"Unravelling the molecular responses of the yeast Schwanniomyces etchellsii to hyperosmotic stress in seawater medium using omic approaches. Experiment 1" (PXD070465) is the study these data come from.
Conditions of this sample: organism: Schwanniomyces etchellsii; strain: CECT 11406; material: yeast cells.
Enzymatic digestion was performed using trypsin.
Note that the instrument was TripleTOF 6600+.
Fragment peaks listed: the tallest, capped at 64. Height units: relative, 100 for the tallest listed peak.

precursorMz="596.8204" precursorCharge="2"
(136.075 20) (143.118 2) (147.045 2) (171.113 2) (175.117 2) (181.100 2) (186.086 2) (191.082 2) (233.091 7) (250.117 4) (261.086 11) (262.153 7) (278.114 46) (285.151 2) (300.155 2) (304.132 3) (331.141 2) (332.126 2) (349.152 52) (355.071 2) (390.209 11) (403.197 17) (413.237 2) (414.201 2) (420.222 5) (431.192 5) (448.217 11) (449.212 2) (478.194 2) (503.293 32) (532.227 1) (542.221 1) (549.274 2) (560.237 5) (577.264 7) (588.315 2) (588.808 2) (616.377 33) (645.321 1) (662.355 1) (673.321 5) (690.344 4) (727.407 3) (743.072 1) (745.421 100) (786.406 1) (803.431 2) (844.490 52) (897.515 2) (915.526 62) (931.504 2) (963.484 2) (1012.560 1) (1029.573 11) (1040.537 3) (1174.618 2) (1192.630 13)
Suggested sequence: YNAVEILQSR
Confidence: near certain, 99%
Modified residues: none
Calculated mass: 1191.6248 Da
Precursor error: +1.2 ppm
Bond coverage: 9 of 9
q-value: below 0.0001
Order taken from the database: none
Fragment assignments:
136.08: Y immonium
143.12: internal AV-CO
171.11: internal AV
175.12: y1
186.09: internal NA
250.12: a2
261.09: b2-NH3
262.15: y2
278.11: b2
300.16: internal AVE
331.14: b3-H2O
332.13: b3-NH3
349.15: b3
390.21: y3
413.24: internal AVEI
414.20: internal NAVE
420.22: a4
431.19: b4-NH3
448.22: b4
503.29: y4
560.24: b5-NH3
577.26: b5
588.32: prec-NH3^2
616.38: y5
662.36: a6
673.32: b6-NH3
690.34: b6
727.41: y6-H2O
745.42: y6
786.41: b7-NH3
803.43: b7
844.49: y7
897.52: y8-H2O
915.53: y8
931.50: b8
1029.57: y9
1192.63: prec